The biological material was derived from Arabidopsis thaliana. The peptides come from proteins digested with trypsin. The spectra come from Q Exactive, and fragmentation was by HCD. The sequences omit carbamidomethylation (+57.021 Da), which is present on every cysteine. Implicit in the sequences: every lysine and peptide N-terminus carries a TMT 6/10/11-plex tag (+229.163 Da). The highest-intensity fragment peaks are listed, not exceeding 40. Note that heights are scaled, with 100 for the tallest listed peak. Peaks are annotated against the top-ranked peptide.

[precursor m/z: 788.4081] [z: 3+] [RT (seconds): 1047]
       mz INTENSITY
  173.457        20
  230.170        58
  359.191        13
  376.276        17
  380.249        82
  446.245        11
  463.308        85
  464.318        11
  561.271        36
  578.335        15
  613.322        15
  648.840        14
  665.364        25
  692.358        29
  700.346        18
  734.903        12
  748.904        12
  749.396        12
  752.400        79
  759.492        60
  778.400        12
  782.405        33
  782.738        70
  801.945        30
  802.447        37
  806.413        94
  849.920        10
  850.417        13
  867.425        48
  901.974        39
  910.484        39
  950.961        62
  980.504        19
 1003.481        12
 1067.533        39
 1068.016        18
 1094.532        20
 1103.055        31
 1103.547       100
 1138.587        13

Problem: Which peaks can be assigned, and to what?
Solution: 376.28 y_1 +K, 463.31 y_2 +S, 578.34 y_3 +D, 665.36 y_4 +S, 752.40 y_5 +S, 867.43 y_6 +D, 980.50 y_7 +L, 1067.53 y_8 +S, 901.97 y_15++, 446.25 b_2 +SE, 561.27 b_3 +D, 359.19 b_4++ +R, 613.32 b_9++, 648.84 b_10++ +A, 692.36 b_11++ +S, 748.90 b_12++ +L, 806.41 b_13++ +D, 849.92 b_14++ +S, 950.96 b_16++ +SD, 700.35 b_4-NH3, 910.48 b_6-NH3, 782.41 p-H2O+++, 782.74 p-NH3+++, 230.17 tag ion, 850.42 b_14++ M+1

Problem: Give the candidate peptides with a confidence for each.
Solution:
1. SEDRPLPNSASLDSSDSK (confidence 0.99)

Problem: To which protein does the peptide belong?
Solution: TOG domain-containing protein (C24_LOCUS22139, A0A5S9Y454), residues 43 to 60; number of other genes with the same peptide: 3.

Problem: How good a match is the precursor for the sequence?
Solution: With a calculated m/z of 788.4079, the error comes to +0.3 ppm.